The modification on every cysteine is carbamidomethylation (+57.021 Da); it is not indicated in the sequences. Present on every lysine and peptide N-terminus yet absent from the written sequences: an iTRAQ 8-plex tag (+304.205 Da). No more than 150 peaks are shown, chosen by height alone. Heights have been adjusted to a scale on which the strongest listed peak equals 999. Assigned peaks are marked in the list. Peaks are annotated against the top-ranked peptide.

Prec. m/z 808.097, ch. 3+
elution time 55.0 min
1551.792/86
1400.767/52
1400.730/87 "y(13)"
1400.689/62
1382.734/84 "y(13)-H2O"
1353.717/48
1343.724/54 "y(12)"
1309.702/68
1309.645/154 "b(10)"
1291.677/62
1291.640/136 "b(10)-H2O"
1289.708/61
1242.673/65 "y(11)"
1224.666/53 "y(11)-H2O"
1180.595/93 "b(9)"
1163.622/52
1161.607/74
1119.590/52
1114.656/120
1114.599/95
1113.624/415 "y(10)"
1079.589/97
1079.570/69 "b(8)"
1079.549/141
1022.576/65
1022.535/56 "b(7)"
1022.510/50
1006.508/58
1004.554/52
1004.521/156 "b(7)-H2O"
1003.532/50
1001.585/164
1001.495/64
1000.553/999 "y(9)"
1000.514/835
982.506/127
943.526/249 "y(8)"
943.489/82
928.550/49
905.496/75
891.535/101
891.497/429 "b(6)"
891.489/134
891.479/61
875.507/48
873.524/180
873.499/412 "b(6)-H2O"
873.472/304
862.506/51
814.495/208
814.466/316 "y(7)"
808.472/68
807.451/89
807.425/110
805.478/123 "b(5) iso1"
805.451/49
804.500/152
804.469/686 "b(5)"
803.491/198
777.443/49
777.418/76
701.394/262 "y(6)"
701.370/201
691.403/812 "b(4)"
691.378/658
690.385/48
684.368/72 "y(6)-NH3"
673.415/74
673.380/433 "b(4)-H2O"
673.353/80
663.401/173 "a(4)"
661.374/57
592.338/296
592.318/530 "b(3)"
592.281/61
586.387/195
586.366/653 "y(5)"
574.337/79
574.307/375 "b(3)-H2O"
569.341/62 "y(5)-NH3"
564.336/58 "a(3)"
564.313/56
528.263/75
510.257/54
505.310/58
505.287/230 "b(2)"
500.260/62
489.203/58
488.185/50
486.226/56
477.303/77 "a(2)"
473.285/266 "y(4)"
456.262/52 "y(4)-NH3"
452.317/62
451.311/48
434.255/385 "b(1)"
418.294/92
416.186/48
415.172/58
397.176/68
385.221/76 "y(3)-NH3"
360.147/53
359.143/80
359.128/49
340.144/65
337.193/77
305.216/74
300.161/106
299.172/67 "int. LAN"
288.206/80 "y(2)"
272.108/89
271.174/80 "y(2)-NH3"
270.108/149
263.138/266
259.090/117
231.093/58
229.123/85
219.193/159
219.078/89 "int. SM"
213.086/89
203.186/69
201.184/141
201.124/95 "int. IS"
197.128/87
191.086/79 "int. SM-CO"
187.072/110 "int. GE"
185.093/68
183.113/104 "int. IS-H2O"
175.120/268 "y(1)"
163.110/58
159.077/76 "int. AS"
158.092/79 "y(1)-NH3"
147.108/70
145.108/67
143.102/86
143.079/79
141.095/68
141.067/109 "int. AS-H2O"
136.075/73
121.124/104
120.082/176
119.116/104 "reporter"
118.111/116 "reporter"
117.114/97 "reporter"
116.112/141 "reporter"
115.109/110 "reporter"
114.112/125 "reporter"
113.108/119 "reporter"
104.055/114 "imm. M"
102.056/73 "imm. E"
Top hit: EASVISMGTEIGELDLANIR
Match probability: 99%
Lower-ranked matches: -
Mods: only the fixed ones; Intensity explained: 54%; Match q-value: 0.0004; Stretches of unproven order: A17-N18

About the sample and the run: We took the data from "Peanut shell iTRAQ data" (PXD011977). Organism of origin: Arachis hypogaea. Experimental condition: run type: fraction series; material: shell; extract: high-pH reversed-phase peptide fraction; itraq channels: mixed treatment conditions. The proteins underwent trypsin digestion. Data were collected on TripleTOF 5600.